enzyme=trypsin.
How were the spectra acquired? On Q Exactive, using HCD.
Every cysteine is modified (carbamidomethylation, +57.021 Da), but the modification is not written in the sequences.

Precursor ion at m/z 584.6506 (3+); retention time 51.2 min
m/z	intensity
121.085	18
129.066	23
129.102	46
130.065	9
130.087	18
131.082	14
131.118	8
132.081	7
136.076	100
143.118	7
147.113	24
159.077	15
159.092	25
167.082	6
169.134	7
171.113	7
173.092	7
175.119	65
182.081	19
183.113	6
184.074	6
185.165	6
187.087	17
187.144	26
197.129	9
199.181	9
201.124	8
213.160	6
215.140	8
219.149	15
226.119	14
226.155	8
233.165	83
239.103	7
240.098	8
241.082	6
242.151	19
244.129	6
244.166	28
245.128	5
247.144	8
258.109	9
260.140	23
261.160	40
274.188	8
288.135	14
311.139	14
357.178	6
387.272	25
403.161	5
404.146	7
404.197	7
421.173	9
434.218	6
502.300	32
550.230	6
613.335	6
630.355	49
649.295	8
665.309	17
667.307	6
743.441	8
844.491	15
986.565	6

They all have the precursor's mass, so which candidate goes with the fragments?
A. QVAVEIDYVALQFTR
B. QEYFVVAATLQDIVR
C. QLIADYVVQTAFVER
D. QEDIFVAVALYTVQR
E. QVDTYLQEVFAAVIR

B (QEYFVVAATLQDIVR).

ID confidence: 99%
Marked peaks: [(136.076, "immonium Y"), (175.119, "y1"), (226.119, "int AAT-H2O"), (240.098, "b2-H2O"), (241.082, "b2-NH3"), (242.151, "int VAA"), (244.129, "int AAT"), (258.109, "b2"), (274.188, "y2"), (357.178, "int LQD"), (387.272, "y3"), (403.161, "b3-H2O"), (404.146, "b3-NH3"), (421.173, "b3"), (502.300, "y4"), (550.230, "b4-H2O"), (613.335, "y5-NH3"), (630.355, "y5"), (649.295, "b5-H2O"), (667.307, "b5"), (743.441, "y6"), (844.491, "y7"), (986.565, "y9")]